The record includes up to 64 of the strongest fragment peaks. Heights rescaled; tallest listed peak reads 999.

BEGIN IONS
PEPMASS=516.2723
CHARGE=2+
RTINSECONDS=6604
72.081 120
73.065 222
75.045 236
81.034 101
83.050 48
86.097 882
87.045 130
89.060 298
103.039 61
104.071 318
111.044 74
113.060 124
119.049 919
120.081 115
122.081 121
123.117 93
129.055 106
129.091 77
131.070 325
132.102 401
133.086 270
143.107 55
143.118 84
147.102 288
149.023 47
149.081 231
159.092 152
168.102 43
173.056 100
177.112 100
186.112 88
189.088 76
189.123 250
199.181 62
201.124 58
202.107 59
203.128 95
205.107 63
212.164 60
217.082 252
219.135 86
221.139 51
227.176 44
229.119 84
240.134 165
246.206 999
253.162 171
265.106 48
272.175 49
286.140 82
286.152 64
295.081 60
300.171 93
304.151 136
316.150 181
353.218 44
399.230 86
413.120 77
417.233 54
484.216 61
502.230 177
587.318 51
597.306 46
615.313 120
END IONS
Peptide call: SEVWLIDGL - 0.99
Mods: none
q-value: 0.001
Stretches of unproven order: S1-E2
Interpreted peaks:
132.102 → y(1)
189.123 → y(2)
304.151 → y(3)
417.233 → y(4)
217.082 → b(2)
316.150 → b(3)
502.230 → b(4)
615.313 → b(5)
286.140 → y(3)-H2O
484.216 → b(4)-H2O
597.306 → b(5)-H2O
189.088 → a(2)
587.318 → a(5)
72.081 → V immonium
86.097 → L/I immonium
159.092 → W immonium

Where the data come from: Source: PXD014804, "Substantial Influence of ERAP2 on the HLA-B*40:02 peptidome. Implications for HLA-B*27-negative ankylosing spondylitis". The sample is from Homo sapiens. The sample: strain: HMy2.C1R transfected with HLA-B*40:02; material: B lymphoblastoid cells; extract: HLA class I-bound peptides (W6/32 immunoaffinity, acid elution). No protease digestion was performed before the peptides were measured. The fragmentation method was HCD, and the measurements were made on Q Exactive.